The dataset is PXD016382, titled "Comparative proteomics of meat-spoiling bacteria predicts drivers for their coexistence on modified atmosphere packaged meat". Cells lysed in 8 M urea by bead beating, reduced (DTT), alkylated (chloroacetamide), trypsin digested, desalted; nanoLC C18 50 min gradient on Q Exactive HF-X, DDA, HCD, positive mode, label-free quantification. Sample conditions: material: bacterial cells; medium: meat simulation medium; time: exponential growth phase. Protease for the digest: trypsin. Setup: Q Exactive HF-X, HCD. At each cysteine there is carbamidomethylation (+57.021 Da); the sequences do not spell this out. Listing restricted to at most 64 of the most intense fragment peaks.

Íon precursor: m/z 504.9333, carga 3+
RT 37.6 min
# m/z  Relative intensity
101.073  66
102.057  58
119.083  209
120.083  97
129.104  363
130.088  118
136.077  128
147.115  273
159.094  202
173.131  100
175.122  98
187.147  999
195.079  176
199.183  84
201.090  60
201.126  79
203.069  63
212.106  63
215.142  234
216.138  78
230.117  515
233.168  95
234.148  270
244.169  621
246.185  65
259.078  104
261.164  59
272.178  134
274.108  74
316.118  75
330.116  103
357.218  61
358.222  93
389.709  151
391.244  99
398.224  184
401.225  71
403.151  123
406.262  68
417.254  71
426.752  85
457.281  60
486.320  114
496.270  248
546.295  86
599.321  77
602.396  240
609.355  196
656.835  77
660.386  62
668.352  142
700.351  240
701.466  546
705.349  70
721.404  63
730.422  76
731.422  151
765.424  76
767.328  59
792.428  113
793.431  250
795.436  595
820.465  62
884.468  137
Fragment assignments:
* 147.115 = y1 +K
* 721.404 = y6
* 884.468 = y7 +Y
* 599.321 = y10 2+ +AEI
* 656.835 = y11 2+ +N[+0.9840]
* 700.351 = y12 2+ +S
* 201.126 = b2 +IS
* 129.104 = y1-H2O
* 130.088 = y1-NH3
* 820.465 = y7-CH4SO
* 668.352 = y12-CH4SO 2+
* 173.131 = a2
* 102.057 = immonium E
* 136.077 = immonium Y
Hits:
  ISN[+0.9840]AEIYKEGIM[+15.9949]K, 0.85
PTMs: deamidation on N3 and oxidation on M12
Molecular formula: C66H109N15O23S
Mass error: +15.8 ppm
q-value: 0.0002
Precursor neutral mass: 1511.778 Da
Residues the ladder does not order: A4-I6, K8-M12